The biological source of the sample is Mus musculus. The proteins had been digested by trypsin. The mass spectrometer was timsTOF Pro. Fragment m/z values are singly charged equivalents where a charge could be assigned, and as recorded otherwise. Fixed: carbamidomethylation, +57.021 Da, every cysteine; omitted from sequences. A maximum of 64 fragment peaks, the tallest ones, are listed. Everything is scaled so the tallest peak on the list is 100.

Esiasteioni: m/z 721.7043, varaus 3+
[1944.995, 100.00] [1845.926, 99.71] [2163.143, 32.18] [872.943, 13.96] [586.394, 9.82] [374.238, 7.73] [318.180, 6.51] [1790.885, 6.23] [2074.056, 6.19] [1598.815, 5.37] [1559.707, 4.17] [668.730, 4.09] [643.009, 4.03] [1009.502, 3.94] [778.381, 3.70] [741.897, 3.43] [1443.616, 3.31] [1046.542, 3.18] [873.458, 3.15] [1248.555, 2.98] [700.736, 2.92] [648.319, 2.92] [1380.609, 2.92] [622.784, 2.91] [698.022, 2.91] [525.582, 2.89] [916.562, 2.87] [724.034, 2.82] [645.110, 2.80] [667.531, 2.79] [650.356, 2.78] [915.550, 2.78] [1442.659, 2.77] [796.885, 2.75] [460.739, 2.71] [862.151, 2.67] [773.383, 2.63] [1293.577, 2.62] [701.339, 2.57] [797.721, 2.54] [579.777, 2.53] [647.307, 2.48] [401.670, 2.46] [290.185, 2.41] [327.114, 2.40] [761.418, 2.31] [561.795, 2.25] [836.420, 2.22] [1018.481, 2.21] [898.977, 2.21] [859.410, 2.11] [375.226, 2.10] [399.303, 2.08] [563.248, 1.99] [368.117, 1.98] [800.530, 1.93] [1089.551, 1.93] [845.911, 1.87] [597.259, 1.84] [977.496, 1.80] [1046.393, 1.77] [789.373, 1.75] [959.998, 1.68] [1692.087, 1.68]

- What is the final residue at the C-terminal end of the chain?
  It is lysine (K).

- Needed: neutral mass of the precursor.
  2162.091 Da, the result of (m/z minus 1.00728) times 3.

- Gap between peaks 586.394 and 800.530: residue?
  The separation is 214.136, consistent with lysine (K) with hydroxyisobutyrylation at residue mass 214.132.

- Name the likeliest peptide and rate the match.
  AFVTFDDHDTVDK[hydroxyisobutyryl]IVVQK - fairly confident

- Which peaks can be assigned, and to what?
  374.238 y3; 586.394 y5; 800.530 y6; 915.550 y7; 741.897 y12 2+; 872.943 y14 2+; 1845.926 y15; 1944.995 y16; 1046.542 y17 2+; 698.022 y17 3+; 318.180 b3; 1248.555 b11; 789.373 b13 2+; 845.911 b14 2+; 2074.056 y17-H2O; 1559.707 b13-H2O; 290.185 a3; 916.562 y7 13C